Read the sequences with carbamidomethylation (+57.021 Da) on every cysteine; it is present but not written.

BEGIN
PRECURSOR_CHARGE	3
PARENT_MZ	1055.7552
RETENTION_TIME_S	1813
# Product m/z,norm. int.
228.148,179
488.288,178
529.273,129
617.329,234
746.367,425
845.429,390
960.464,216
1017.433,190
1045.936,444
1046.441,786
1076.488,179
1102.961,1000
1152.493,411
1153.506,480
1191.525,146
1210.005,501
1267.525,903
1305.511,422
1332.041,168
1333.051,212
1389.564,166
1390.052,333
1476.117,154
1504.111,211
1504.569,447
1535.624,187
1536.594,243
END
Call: ASGGDDEDDVNGGDRAVDDDDDDVEEELAR 0.99
Modifications: none
Mass error: +0.9 ppm
Intensity explained: 71%
Backbone bonds with an ion: 15 of 29
Organism: Caulobacter vibrioides
Measured neutral mass: 3164.244 Da
Order not shown by the fragments: A1-S2, G3-D5, G13-V17, E27-R30
Interpreted peaks:
| m/z | ion |
|---|---|
| 228.148 | y2-H2O |
| 488.288 | y4 |
| 617.329 | y5 |
| 746.367 | y6 |
| 845.429 | y7 |
| 960.464 | y8 |
| 1017.433 | y18++ |
| 1045.936 | y19++ |
| 1046.441 | y19++ iso1 |
| 1102.961 | y20++ |
| 1152.493 | y21++ |
| 1210.005 | y22++ |
| 1267.525 | y23++ |
| 1332.041 | y24++ |
| 1389.564 | y25++ |
| 1504.111 | y28++ |
| 1535.624 | y13 |

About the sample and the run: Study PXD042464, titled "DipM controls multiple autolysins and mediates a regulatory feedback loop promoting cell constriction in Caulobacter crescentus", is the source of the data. This sample is of Caulobacter vibrioides origin. Recorded for this sample: strain: NA1000 derivative; material: cells; extract: anti-FLAG co-immunoprecipitation after formaldehyde crosslinking. The digest was prepared with trypsin. These are HCD spectra acquired on Q Exactive Plus.